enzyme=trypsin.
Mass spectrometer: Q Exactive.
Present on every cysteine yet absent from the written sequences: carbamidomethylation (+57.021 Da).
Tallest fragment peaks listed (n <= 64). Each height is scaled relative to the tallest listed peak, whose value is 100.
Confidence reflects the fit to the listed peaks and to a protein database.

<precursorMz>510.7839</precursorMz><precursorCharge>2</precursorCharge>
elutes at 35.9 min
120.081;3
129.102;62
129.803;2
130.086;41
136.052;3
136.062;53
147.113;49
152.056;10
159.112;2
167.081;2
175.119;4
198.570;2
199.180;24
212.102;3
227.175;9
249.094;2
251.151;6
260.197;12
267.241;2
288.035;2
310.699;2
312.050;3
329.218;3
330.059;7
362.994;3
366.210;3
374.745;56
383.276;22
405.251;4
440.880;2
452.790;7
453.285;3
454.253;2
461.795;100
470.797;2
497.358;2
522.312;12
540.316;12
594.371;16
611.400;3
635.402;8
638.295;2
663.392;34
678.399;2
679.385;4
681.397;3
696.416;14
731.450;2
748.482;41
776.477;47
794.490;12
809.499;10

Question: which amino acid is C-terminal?
Lysine, written K.

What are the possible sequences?
1. LLRPNS[Phospho]LK (high)

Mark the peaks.
129.102 y1-H2O
130.086 y1-NH3
147.113 y1
199.180 a2
212.102 internal PN
227.175 b2
260.197 y2
329.218 y3-H3PO4
383.276 b3
405.251 y7-H3PO4++
461.795 p-H3PO4++
540.316 y5-H3PO4
594.371 b5
638.295 y5
663.392 b6-H3PO4
696.416 y6-H3PO4
776.477 b7-H3PO4
809.499 y7-H3PO4